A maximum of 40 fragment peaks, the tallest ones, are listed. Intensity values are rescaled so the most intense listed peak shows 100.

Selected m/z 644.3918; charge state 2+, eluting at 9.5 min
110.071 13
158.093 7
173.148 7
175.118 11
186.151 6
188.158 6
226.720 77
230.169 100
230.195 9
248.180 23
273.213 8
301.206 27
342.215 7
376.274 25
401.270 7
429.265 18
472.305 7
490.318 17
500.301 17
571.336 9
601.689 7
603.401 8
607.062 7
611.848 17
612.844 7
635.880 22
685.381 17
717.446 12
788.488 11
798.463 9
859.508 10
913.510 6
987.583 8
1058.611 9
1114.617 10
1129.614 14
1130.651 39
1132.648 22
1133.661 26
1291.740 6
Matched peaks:
230.169: intact tag
301.206: b1
376.274: y1
635.880: p-NH3 2+
429.265: b2
490.318: y2
500.301: b3
685.381: b5
717.446: y4
788.488: y5
859.508: y6
571.336: b4
798.463: b6
987.583: y7
273.213: a1
603.401: y3
401.270: a2
472.305: a3
Possible peptides: {"(tmt)-AQAANLNK(tmt)": "confident, 99%"}
Modifications: a TMT 6/10/11-plex tag on the N-terminus and a TMT 6/10/11-plex tag on K8; Elemental formula: C50[13C]8H100N14[15N]2O16; Calculated mass: 1286.7712 Da

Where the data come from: The sample was prepared from Arabidopsis thaliana. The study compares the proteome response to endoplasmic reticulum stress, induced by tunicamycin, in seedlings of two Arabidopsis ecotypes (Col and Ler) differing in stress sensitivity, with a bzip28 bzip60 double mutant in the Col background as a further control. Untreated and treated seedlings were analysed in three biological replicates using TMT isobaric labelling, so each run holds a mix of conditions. Sample details: material: whole seedlings. enzyme=trypsin. Spectra were acquired by HCD fragmentation; the instrument was Q Exactive.